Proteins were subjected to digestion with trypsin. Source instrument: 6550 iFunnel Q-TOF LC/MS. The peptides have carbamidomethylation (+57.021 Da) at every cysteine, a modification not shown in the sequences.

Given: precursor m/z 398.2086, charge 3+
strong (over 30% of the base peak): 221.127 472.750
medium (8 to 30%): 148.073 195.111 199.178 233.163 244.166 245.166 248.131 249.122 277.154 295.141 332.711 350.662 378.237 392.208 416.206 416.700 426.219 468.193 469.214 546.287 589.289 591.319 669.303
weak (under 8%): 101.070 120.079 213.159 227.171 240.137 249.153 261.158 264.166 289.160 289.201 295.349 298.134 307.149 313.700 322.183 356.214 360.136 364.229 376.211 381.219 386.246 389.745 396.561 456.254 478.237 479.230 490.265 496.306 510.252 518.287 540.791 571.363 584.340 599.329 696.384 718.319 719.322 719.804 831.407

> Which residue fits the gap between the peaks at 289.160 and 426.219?
The residue mass of histidine (H) is 137.059, which matches the gap of 137.059.

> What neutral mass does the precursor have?
1191.604 Da. Working: subtract the proton mass 1.00728 from the m/z, then multiply by 3.

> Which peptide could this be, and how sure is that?
TFLLEYHNR (confidence 0.99)

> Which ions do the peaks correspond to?
y2 at 289.160, y3 at 426.219, y4 at 589.289, y4++ at 295.141, y5 at 718.319, y6 at 831.407, y6++ at 416.206, y7++ at 472.750, y8++ at 546.287, b2 at 249.122, y5-H2O++ at 350.662, a2 at 221.127, parent-H2O+++ at 392.208, internal FL-CO at 233.163, internal FL at 261.158, internal LLE at 356.214, imm(F) at 120.079